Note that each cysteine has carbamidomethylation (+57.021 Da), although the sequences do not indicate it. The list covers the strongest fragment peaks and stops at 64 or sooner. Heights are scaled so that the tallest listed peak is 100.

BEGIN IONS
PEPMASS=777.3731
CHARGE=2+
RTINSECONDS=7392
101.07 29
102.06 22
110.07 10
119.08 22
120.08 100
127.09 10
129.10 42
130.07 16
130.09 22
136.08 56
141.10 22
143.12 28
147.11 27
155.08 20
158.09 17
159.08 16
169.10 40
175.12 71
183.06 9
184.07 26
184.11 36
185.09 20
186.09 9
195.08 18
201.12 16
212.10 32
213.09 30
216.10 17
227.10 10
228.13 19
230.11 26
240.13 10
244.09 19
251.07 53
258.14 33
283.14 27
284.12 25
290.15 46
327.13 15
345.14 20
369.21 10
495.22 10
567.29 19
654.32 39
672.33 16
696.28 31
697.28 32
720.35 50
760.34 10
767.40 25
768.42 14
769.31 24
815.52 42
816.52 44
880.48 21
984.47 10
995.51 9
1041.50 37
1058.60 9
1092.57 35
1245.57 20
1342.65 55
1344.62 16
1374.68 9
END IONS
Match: NPPGFGFITFADDR (near certain, 99%)
Precursor mass error: +0.4 ppm
Intensity explained: 29%
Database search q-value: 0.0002
Source protein: Uncharacterized protein (D9Q98_001714, A0A9D4TUV5)
Residues the ladder does not order: G4-F5, F7-D12
Annotated peaks: Imm-F at 120.08, y1 at 175.12, y12 at 1342.65, y13^2 at 720.35, y2 at 290.15, y9 at 1041.50, a2 at 184.11, b2 at 212.10, y11 at 1245.57, b2-NH3 at 195.08, y1-NH3 at 158.09, y8 at 984.47

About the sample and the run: Taxonomy: Chlorella vulgaris. Conditions of this sample: material: whole cells; treatment: spark discharge; extract: pellet; time: directly processed. Protein digestion was performed with trypsin. Spectra were recorded on Q Exactive using HCD fragmentation.